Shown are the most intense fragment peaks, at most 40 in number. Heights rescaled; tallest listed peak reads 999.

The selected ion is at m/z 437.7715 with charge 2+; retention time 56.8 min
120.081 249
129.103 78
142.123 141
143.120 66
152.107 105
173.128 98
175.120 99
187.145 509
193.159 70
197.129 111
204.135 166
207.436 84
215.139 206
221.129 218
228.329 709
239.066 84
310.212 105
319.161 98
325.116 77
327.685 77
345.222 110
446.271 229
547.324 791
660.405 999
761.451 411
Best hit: LTLTTGLR
Conf.: high
Formula: C38H71N11O12
Theoretical neutral mass: 873.5284 Da
Protein match: Heme/hemopexin utilization protein C (hxuC, A0AAX2J509)
Organism: Kingella kingae
Stretches of unproven order: G6-L7
Peaks accounted for: 175.120 = y1, 187.145 = a2, 197.129 = b2-H2O, 215.139 = b2, 310.212 = b3-H2O, 345.222 = y3, 446.271 = y4, 547.324 = y5, 660.405 = y6, 761.451 = y7

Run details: Organism: Kingella kingae PYKK081. Experimental condition: strain: KK03; genotype: wild type; material: purified type IV pili; medium: chocolate agar. The proteins were cleaved with trypsin. Run on Orbitrap Exploris 480.